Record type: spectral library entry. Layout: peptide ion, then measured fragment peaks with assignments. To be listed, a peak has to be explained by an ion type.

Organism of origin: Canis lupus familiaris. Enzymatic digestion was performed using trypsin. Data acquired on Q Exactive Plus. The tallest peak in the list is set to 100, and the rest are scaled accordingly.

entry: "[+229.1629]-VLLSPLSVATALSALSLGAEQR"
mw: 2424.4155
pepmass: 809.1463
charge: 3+
ions:
  - [158.093, 15, "y1-NH3"]
  - [175.119, 43, "y1"]
  - [187.107, 20, "int. SV"]
  - [230.170, 40, "tag ion"]
  - [303.178, 50, "y2"]
  - [442.320, 23, "b2"]
  - [503.257, 18, "y4"]
  - [555.410, 19, "b3"]
  - [560.280, 70, "y5"]
  - [624.430, 28, "b4-H2O"]
  - [642.440, 100, "b4"]
  - [673.366, 31, "y6"]
  - [760.396, 60, "y7"]
  - [852.575, 39, "b6"]
  - [873.478, 50, "y8"]
  - [921.596, 65, "b7-H2O"]
  - [939.604, 43, "b7"]
  - [944.517, 42, "y9"]
  - [1031.547, 68, "y10"]
  - [1144.633, 35, "y11"]
  - [1316.706, 15, "y13"]
Posterior probability: 99%

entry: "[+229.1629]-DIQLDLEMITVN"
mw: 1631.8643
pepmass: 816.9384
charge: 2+
ions:
  - [101.071, 13, "imm. Q"]
  - [102.055, 21, "imm. E"]
  - [104.053, 37, "imm. M"]
  - [133.061, 25, "y1"]
  - [230.170, 48, "tag ion"]
  - [345.197, 10, "b1"]
  - [458.280, 13, "b2"]
  - [586.342, 39, "b3"]
  - [699.427, 22, "b4"]
  - [814.450, 100, "b5"]
  - [927.534, 31, "b6"]
  - [1056.575, 72, "b7"]
  - [1187.626, 27, "b8"]
Posterior probability: 99%

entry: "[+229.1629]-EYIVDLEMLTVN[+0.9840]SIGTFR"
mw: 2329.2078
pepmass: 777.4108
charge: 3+
ions:
  - [102.055, 11, "imm. E"]
  - [104.053, 10, "imm. M"]
  - [120.081, 100, "imm. F"]
  - [136.076, 25, "imm. Y"]
  - [175.118, 7, "y1"]
  - [230.170, 34, "tag ion"]
  - [522.273, 9, "b2"]
  - [635.363, 14, "b3"]
  - [680.371, 12, "y6"]
  - [734.421, 8, "b4"]
  - [795.399, 17, "y7"]
  - [849.454, 31, "b5"]
  - [894.470, 8, "y8"]
  - [962.527, 10, "b6"]
  - [995.508, 13, "y9"]
  - [1091.584, 22, "b7"]
Posterior probability: 98%